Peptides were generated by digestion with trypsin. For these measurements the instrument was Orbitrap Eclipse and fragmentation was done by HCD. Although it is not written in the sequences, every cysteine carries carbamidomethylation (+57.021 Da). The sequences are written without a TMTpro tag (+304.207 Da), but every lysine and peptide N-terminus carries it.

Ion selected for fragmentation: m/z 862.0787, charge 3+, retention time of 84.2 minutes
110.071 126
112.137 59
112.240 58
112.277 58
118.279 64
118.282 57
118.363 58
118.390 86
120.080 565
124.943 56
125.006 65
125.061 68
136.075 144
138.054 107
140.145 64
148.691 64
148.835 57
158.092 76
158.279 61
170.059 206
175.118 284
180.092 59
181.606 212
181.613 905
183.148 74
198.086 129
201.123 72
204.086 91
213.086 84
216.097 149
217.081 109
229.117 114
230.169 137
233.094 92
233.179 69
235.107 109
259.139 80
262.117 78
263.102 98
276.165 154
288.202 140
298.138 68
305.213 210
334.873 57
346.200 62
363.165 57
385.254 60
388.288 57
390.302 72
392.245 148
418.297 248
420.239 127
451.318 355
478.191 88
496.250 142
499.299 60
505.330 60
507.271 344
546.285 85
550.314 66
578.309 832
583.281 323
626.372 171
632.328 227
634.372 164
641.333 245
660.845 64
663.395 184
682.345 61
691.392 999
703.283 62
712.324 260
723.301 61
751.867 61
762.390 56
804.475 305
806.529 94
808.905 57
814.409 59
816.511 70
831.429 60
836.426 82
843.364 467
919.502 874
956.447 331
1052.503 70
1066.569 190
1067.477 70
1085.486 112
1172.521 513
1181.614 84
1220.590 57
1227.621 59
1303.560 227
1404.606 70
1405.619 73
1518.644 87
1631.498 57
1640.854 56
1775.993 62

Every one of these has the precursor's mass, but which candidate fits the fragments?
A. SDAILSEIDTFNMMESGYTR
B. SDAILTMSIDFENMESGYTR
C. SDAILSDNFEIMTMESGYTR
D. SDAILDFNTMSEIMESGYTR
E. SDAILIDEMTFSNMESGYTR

D.

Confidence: confident
Fragment annotation: 120.080 = imm(F); 136.075 = imm(Y); 158.092 = y1-NH3; 175.118 = y1; 198.086 = internal NT-H2O; 201.123 = internal LD-CO; 216.097 = internal NT; 217.081 = internal SE; 229.117 = internal LD; 233.094 = internal TM; 235.107 = internal DF-CO; 259.139 = y2-NH3; 262.117 = internal FN; 263.102 = internal DF; 276.165 = y2; 305.213 = intact tag; 363.165 = internal FNT; 392.245 = b1; 478.191 = internal DFNT; 496.250 = y4; 507.271 = b2; 550.314 = a3; 578.309 = b3; 583.281 = y5; 663.395 = a4; 691.392 = b4; 712.324 = y6; 804.475 = b5; 843.364 = y7; 919.502 = b6; 956.447 = y8; 1066.569 = b7; 1067.477 = y9-H2O; 1085.486 = y9; 1172.521 = y10; 1303.560 = y11; 1404.606 = y12; 1405.619 = y12 iso1; 1518.644 = y13